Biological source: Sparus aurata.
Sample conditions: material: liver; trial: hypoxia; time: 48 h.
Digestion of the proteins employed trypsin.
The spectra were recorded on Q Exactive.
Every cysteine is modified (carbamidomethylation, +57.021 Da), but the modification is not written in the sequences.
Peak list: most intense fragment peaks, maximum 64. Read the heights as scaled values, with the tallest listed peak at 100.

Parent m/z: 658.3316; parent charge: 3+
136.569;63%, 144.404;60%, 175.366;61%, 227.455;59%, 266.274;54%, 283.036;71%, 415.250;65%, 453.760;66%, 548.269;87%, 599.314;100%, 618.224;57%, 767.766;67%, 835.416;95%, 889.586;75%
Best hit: VSGQQVPVEDVSSLSDQAK
Probability: 0.60
Not ruled out: none in contention
Observed mass: 1971.973 Da
Peak assignments:
136.569;63% (unknown), 144.404;60% (unknown), 175.366;61% (unknown), 227.455;59% (unknown), 266.274;54% (unknown), 283.036;71% (unknown), 415.250;65% (unknown), 453.760;66% (unknown), 548.269;87% (y5), 599.314;100% (b6), 618.224;57% (unknown), 767.766;67% (unknown), 835.416;95% (y8), 889.586;75% (unknown)